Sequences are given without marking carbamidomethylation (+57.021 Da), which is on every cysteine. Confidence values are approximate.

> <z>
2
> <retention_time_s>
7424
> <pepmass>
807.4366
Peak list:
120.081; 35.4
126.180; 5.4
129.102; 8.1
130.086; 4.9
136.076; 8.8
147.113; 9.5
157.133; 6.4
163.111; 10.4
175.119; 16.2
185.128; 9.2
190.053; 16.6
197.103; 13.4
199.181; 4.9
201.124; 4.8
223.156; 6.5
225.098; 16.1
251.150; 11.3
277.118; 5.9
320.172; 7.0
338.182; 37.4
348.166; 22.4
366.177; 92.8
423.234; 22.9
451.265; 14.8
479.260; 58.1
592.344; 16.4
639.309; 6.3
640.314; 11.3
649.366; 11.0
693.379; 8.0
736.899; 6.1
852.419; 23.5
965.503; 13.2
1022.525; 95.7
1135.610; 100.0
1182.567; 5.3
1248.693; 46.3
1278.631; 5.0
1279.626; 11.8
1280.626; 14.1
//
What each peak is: 175.12 y1 +R, 423.23 y3 +FT, 639.31 y5 +TD, 852.42 y7 +NV, 965.50 y8 +I, 1022.53 y9 +G, 1135.61 y10 +L, 1248.69 y11 +L, 693.38 y12++ +H, 736.90 y13++ +S, 366.18 b3 +[Acetyl]-VSH, 479.26 b4 +L, 592.34 b5 +L, 649.37 b6 +G, 348.17 b3-H2O, 201.12 a2, 338.18 a3, 451.27 a4, 197.10 internal-SH-CO, 223.16 internal-HL-CO, 225.10 internal-SH, 251.15 internal-HL, 120.08 Imm-F
Peptide: [Acetyl]-VSHLLGINVTDFTR
Confidence: 85%
Could also be: none close
Formula: C72H116N20O22
Theoretical neutral mass: 1612.8573 Da
Share of listed intensity explained: 82%
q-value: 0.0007
Neutral mass: 1612.859 Da

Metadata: The sample was prepared from Homo sapiens. The peptides come from proteins digested with trypsin. Spectra were acquired by HCD fragmentation; the instrument was Q Exactive HF.